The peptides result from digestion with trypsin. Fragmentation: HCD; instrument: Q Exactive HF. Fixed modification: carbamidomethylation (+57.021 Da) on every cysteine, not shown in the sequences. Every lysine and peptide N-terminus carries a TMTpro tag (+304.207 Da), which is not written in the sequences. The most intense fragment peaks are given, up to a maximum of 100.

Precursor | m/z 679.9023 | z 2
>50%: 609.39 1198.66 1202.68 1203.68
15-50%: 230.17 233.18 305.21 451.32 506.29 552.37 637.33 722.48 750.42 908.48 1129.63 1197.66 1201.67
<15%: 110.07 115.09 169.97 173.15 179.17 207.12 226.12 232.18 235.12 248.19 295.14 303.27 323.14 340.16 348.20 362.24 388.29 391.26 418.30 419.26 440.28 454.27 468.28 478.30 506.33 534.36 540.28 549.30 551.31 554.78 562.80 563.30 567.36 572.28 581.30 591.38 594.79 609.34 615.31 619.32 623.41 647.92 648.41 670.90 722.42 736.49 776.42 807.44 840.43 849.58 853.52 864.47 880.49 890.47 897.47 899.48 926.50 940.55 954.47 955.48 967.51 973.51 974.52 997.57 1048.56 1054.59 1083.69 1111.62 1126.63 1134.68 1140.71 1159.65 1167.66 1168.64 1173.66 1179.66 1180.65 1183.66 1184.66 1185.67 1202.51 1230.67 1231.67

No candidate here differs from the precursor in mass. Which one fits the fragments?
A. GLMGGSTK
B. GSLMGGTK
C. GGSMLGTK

The answer is C. Per candidate, the matched b and y ions number 6 for A, 8 for B and 14 for C.

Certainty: very strong
Annotation:
m/z 305.21: whole tag
m/z 362.24: b1
m/z 391.26: a2
m/z 419.26: b2
m/z 451.32: y1
m/z 478.30: a3
m/z 506.29: b3
m/z 534.36: y2-H2O
m/z 552.37: y2
m/z 591.38: y3-H2O
m/z 609.34: a4
m/z 609.39: y3
m/z 619.32: b4-H2O
m/z 637.33: b4
m/z 670.90: p-H2O^2+
m/z 722.42: a5
m/z 722.48: y4
m/z 750.42: b5
m/z 807.44: b6
m/z 853.52: y5
m/z 880.49: a7
m/z 890.47: b7-H2O
m/z 908.48: b7
m/z 940.55: y6
m/z 997.57: y7